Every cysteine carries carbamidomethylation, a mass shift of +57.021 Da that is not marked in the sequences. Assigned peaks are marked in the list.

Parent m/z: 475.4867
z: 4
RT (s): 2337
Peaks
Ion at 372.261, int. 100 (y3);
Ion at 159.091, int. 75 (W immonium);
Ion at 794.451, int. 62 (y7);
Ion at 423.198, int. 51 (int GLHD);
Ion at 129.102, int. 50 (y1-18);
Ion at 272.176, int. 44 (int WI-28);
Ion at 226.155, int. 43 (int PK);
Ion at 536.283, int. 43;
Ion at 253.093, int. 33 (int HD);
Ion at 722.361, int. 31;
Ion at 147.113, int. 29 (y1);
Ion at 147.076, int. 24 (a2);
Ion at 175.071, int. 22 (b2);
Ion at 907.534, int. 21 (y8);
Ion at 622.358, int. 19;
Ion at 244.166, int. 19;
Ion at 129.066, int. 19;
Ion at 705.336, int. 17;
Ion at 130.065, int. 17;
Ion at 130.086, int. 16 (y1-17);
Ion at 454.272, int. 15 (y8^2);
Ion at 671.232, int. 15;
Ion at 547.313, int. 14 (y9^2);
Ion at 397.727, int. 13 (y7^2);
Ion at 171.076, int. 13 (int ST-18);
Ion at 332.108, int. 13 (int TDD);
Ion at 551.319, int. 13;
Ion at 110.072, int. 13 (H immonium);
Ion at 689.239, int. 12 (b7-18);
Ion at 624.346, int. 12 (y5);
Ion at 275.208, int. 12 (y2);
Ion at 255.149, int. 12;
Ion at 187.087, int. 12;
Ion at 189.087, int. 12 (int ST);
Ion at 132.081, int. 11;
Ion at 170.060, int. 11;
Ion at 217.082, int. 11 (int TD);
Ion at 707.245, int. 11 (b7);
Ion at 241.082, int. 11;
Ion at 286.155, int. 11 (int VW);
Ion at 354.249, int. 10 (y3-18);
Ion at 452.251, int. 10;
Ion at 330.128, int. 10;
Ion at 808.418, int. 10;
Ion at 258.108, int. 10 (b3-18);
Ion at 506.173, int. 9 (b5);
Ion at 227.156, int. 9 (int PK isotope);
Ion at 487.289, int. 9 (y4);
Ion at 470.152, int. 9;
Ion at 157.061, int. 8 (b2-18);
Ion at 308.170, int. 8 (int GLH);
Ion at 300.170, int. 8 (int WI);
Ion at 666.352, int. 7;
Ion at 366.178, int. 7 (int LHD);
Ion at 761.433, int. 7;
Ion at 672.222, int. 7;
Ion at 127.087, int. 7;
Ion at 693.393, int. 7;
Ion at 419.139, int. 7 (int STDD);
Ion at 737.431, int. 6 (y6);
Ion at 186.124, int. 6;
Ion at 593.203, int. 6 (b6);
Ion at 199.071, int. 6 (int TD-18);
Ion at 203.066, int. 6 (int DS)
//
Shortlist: {"SSTDDSNVWIGLHDPKK": "99%"}
Modified residues: none | Calculated mass: 1897.9170 Da | Taxon: Homo sapiens | Measured neutral mass: 1897.918 Da | Residues the ladder does not order: T3-D5

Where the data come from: Organism(s): Homo sapiens. Fragmentation method: HCD.